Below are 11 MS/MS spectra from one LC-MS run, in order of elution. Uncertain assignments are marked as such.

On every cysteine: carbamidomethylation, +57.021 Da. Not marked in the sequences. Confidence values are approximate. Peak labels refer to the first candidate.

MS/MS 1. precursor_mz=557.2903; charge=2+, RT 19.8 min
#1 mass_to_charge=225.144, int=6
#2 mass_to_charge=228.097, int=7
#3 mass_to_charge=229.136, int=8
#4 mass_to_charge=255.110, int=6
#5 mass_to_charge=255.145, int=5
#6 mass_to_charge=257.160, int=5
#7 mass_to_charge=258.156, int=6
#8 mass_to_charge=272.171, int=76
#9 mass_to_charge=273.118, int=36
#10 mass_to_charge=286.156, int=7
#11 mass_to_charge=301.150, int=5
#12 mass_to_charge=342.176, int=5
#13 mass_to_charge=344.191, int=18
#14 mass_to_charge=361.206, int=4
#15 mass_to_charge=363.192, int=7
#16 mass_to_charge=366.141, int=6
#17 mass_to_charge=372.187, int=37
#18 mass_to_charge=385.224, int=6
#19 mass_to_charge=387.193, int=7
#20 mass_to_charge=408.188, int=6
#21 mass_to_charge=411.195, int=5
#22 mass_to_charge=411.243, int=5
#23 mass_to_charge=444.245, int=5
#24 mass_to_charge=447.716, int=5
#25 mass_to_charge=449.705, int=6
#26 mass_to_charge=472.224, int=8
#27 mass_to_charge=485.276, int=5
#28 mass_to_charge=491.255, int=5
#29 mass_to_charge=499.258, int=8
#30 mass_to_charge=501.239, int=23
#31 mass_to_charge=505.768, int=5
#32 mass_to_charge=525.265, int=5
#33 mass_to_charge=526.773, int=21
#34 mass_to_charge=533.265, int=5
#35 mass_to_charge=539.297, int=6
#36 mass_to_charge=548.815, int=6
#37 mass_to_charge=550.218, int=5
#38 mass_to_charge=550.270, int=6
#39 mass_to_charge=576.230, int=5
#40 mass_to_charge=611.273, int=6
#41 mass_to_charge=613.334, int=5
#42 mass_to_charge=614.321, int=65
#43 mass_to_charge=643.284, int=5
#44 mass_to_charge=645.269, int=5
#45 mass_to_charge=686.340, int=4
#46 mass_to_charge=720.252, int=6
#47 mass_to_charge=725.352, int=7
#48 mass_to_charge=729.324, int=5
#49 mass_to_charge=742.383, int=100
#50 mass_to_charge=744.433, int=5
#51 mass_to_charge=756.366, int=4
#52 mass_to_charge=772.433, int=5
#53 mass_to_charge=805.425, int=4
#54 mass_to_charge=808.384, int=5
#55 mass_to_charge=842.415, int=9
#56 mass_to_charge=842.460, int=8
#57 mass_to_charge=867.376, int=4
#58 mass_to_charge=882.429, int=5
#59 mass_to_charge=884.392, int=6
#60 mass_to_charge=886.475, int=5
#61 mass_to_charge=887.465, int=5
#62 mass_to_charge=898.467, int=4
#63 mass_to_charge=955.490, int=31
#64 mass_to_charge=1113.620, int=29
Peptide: none found

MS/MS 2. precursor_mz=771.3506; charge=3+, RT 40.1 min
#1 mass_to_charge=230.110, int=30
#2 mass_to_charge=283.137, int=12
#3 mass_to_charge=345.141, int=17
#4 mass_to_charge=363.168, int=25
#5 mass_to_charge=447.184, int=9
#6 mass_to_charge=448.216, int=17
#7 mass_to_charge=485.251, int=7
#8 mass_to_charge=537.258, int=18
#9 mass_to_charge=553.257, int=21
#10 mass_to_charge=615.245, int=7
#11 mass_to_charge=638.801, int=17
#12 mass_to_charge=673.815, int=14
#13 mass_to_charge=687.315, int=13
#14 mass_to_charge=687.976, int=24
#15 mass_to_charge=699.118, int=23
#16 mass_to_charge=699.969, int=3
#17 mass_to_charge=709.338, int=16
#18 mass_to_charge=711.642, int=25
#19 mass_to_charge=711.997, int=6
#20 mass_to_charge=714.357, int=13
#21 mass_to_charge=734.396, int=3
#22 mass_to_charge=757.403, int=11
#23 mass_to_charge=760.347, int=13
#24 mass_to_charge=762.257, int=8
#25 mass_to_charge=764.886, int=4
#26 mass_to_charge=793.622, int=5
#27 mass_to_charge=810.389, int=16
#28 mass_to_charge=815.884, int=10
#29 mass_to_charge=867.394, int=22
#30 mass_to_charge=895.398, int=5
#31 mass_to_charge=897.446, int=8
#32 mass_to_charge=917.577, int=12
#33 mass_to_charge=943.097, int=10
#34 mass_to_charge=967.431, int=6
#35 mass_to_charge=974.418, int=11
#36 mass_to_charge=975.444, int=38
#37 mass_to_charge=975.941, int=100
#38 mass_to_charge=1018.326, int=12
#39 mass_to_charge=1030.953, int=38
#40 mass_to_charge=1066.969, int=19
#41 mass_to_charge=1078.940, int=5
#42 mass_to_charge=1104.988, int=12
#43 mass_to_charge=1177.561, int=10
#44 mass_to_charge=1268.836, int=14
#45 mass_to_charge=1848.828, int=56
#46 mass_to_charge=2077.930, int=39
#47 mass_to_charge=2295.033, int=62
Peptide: no reliable match

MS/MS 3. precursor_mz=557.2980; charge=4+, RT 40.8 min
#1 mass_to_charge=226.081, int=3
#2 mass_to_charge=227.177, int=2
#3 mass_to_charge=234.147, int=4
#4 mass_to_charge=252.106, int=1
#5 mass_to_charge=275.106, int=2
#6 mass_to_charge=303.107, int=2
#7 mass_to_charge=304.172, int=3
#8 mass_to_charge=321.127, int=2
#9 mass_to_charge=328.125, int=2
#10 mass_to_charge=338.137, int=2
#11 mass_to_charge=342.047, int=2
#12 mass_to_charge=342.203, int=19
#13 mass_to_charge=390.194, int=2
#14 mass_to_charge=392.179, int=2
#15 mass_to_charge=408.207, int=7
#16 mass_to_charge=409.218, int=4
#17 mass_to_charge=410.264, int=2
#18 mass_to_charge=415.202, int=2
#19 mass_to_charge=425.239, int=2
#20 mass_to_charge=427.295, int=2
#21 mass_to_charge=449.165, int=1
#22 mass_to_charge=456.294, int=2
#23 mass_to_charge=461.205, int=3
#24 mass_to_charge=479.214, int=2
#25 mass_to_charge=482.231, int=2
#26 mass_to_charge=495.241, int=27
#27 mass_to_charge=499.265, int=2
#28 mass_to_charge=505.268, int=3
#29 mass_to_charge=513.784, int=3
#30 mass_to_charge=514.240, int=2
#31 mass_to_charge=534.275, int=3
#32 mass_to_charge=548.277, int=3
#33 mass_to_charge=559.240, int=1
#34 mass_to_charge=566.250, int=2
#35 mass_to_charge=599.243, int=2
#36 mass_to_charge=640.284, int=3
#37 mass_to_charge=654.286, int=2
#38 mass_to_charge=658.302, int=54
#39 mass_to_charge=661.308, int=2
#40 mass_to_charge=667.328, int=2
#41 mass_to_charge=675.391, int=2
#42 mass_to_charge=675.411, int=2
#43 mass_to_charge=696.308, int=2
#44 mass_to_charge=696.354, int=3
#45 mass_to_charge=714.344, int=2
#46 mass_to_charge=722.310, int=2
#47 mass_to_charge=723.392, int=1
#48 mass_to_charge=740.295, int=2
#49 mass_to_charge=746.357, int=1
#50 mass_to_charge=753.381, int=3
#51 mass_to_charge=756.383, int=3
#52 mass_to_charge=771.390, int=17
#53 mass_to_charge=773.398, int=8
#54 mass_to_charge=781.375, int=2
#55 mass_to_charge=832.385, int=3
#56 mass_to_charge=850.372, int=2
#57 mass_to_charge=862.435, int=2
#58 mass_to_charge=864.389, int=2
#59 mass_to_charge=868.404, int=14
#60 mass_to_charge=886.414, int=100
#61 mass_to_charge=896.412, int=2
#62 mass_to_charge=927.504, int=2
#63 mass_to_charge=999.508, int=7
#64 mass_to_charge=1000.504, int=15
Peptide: not identified
Seems to contain ions of: LIDIYSSSSK [z=2] - b2 227.177, y2 234.147, b3 342.203, y4 408.207, y5 495.241, y6 658.302, y7 771.390, y8 886.414

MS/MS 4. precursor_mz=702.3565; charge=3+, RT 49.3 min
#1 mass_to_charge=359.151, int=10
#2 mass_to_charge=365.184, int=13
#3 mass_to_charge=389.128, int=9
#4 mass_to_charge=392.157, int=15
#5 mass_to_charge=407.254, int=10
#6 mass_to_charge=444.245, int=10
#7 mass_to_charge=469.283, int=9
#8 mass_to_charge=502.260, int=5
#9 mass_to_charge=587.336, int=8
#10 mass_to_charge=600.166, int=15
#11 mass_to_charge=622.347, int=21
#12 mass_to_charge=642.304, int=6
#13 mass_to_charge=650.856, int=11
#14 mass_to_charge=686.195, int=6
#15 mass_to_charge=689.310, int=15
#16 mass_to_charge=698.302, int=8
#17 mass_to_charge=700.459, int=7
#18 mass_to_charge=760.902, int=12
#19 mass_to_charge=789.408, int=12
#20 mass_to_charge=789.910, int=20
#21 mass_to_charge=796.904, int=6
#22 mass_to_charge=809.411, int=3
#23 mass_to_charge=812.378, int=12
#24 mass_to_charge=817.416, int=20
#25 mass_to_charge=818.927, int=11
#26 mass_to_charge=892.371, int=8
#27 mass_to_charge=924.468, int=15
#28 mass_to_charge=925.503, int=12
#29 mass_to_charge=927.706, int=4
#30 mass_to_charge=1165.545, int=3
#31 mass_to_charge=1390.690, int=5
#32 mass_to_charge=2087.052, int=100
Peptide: unknown

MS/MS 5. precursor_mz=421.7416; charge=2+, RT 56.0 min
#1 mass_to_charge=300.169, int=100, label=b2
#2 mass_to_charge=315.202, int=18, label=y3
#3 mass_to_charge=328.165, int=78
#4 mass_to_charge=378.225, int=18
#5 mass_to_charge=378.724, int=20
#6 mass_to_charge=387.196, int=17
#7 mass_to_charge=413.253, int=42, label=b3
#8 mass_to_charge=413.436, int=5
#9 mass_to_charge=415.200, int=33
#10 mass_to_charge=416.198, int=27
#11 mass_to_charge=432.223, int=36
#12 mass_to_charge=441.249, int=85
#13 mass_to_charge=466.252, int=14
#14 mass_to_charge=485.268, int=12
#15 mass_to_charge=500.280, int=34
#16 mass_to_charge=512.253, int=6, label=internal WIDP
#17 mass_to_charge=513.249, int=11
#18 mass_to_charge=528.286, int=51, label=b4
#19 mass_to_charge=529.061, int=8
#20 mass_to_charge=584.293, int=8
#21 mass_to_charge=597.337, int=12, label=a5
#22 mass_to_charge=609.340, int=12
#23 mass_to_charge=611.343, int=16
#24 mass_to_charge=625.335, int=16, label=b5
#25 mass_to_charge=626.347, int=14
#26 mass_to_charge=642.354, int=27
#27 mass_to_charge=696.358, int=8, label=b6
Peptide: LWIDPAK (prob. 50%)

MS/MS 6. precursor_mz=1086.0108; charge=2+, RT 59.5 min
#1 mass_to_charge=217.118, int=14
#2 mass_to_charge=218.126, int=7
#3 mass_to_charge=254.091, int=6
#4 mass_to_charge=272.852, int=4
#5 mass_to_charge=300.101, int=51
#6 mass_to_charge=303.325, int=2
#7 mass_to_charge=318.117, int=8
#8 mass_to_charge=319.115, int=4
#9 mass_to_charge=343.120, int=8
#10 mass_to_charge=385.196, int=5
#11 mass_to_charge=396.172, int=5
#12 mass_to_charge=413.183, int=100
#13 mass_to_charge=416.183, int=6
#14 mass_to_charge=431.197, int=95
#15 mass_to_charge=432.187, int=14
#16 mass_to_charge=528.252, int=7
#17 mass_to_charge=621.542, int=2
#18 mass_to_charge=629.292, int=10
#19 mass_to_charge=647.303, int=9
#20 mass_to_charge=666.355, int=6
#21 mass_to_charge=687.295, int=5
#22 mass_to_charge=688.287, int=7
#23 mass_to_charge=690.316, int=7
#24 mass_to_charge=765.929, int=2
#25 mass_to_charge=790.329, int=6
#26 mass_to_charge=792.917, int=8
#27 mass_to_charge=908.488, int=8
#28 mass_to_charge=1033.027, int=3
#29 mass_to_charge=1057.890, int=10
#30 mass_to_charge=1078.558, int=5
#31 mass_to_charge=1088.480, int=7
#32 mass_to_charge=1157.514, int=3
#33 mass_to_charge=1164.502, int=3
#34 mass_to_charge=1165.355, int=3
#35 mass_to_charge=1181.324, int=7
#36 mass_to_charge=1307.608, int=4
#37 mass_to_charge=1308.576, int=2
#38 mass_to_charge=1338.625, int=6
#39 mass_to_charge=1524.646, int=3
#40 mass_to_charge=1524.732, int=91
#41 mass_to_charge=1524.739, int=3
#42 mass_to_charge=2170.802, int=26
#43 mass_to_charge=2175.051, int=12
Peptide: no peptide assigned

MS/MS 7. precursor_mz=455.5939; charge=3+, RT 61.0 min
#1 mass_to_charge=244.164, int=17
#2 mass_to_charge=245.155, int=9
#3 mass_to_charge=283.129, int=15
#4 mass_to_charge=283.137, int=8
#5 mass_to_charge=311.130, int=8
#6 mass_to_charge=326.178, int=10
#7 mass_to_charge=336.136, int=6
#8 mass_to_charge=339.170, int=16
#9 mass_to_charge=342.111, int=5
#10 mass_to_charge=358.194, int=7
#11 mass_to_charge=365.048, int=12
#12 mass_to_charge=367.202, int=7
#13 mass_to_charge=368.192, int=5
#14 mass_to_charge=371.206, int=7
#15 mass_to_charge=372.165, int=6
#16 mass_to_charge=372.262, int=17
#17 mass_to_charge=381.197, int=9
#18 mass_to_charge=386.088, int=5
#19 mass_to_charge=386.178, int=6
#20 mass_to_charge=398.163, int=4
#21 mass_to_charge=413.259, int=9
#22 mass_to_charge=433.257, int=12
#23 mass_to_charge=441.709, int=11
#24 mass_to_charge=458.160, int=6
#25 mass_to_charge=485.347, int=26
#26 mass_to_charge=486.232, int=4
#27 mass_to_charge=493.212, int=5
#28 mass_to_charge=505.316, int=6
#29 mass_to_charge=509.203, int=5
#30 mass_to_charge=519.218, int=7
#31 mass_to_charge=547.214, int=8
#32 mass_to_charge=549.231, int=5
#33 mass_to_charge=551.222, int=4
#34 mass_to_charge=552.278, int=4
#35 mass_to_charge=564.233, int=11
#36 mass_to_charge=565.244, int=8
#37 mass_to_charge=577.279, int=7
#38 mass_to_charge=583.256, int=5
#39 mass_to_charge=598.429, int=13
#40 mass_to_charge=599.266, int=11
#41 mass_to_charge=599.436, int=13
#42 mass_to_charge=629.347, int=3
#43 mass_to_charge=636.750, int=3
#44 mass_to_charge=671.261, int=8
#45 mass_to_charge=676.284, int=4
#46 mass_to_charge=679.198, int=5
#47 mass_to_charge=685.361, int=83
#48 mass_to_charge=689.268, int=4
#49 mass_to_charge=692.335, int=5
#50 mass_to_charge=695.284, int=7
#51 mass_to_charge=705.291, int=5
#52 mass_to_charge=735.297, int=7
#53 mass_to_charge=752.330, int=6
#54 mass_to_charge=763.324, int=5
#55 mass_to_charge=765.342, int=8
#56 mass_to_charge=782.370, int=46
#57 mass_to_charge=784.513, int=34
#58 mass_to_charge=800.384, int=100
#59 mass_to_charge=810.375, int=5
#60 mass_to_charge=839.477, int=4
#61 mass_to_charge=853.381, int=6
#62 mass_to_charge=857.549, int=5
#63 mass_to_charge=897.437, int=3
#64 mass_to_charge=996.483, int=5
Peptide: unassigned

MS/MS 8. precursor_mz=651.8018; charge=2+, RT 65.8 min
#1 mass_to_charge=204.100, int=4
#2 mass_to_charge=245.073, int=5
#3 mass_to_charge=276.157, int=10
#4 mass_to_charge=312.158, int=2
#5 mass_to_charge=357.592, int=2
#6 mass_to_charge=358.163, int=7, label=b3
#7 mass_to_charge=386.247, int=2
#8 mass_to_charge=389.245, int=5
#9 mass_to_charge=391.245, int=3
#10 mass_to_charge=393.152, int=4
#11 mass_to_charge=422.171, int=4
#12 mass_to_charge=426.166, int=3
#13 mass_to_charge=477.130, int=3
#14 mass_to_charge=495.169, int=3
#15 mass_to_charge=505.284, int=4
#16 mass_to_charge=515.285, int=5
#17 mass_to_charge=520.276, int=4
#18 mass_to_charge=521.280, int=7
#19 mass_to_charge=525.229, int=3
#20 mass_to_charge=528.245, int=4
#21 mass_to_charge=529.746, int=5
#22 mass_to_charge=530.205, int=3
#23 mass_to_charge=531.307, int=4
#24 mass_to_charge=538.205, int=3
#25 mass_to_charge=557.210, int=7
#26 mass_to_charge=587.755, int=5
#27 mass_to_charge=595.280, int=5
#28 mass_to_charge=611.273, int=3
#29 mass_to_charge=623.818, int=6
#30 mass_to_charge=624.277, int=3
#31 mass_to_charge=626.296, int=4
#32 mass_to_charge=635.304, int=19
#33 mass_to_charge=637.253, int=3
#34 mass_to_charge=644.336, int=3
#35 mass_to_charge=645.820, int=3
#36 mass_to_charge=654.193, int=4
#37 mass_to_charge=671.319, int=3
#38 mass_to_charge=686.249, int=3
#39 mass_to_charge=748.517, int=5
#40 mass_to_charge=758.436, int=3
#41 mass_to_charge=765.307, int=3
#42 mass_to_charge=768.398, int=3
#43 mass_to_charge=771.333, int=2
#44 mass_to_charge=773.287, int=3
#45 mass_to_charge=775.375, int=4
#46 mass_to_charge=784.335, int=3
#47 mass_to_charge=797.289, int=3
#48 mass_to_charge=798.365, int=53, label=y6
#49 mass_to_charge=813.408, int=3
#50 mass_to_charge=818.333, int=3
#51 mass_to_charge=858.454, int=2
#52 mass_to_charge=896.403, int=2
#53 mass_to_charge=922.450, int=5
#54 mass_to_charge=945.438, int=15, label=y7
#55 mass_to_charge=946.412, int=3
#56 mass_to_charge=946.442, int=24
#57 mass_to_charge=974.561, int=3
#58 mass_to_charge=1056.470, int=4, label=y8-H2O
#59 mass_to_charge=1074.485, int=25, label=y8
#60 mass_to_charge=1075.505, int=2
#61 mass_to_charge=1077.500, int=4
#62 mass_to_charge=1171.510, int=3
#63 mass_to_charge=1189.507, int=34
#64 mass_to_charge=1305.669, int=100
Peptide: DIEFTSNYWK (prob. 40%)

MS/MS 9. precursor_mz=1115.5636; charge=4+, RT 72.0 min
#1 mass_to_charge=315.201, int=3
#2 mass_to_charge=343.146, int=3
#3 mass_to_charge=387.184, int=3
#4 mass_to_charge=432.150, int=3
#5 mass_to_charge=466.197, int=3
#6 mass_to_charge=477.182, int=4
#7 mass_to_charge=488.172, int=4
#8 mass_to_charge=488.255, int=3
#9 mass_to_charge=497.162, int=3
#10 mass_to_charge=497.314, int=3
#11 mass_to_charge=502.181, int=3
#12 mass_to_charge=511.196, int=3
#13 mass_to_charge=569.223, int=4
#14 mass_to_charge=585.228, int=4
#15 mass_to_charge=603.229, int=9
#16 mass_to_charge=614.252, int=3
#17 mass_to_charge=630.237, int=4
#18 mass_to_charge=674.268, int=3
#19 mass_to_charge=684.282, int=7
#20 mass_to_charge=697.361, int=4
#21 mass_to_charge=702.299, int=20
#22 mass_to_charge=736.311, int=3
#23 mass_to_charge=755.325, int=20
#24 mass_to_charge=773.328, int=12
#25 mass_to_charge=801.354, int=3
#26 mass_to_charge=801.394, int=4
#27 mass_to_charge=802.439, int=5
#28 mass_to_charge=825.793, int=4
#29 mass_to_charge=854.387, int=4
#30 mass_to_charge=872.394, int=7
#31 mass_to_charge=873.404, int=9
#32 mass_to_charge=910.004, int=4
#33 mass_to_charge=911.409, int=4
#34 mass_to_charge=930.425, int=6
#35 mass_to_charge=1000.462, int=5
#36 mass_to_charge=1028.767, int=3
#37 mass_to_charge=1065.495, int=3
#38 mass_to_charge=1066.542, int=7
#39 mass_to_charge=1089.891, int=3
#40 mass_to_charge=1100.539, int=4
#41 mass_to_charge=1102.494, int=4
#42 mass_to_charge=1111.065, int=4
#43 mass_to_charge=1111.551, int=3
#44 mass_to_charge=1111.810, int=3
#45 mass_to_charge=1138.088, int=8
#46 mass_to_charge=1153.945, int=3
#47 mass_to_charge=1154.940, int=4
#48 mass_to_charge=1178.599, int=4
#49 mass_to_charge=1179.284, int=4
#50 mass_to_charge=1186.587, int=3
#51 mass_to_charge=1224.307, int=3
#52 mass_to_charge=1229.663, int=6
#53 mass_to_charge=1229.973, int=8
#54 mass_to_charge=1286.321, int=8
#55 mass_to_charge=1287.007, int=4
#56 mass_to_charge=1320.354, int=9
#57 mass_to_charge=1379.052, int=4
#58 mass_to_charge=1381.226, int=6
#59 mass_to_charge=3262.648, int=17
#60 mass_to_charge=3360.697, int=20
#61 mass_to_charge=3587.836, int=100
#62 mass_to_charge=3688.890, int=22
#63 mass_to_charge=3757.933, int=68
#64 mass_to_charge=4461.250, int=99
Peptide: unidentified

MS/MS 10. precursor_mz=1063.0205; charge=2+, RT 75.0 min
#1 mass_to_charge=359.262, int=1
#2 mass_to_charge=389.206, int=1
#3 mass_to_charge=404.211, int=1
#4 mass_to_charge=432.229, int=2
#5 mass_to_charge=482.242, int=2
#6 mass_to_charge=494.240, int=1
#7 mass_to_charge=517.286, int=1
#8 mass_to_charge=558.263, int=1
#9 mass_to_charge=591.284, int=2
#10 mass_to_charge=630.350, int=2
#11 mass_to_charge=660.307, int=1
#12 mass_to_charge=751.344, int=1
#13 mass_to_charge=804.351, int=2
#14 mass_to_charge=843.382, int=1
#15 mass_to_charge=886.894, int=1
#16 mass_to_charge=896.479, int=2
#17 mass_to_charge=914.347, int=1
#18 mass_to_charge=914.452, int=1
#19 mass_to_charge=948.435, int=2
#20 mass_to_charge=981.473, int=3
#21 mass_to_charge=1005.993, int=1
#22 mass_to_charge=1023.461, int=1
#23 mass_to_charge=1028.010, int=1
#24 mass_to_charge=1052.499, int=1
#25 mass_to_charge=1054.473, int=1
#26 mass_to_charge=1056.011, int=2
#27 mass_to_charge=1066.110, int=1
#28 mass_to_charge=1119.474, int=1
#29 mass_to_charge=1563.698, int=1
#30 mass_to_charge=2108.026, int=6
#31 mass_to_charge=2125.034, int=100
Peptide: unidentified

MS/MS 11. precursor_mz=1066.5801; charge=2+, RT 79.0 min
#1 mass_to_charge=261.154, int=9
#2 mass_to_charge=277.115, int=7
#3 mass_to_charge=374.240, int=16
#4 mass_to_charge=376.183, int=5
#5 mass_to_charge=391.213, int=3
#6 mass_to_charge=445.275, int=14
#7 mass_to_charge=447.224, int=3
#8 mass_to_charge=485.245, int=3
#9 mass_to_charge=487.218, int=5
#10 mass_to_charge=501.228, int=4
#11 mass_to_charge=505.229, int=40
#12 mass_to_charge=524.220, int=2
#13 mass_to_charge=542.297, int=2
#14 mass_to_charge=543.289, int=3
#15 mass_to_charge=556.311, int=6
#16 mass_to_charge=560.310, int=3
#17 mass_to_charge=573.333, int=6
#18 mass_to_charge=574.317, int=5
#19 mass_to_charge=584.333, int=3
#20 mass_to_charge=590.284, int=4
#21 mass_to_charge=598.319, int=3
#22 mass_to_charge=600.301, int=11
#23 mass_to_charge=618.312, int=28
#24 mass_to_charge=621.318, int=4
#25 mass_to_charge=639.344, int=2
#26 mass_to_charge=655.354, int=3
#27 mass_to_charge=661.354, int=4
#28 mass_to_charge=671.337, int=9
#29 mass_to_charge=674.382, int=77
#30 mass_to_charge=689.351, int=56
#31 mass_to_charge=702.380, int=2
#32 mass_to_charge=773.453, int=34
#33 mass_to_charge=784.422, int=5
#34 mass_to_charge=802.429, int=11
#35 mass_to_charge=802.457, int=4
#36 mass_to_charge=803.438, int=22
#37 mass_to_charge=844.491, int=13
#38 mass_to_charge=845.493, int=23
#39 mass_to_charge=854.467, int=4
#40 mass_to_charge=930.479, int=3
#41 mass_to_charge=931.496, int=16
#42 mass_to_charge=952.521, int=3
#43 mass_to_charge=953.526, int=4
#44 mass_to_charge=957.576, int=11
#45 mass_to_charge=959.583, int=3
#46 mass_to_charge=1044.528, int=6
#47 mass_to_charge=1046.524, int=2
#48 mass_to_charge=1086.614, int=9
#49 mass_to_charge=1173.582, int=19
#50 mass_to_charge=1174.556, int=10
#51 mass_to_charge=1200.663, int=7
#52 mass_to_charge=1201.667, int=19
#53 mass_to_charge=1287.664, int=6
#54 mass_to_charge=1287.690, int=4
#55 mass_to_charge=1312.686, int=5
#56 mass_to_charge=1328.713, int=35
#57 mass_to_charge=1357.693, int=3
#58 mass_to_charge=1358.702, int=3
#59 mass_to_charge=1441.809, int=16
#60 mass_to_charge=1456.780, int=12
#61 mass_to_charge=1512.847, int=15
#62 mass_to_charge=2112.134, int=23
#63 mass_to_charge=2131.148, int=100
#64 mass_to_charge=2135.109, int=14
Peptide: no reliable match
Seems to contain ions of: EVFEIALQNEIAVTQAINK [z=2] - y2 261.154, y3 374.240, y4 445.275, b4 505.229, y5 573.333, b5 618.312, y6 674.382, b6 689.351, y7 773.453, b7 802.429, y8 844.491, y9 957.576, y10 1086.614, b10 1173.582, y11 1200.663, y12 1328.713, b12 1357.693, y13 1441.809, y14 1512.847

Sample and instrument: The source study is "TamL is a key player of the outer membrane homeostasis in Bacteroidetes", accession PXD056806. Sample organism: Flavobacterium johnsoniae. Experimental condition: medium: CYE medium. For digestion, trypsin was used. Data acquired on timsTOF Pro.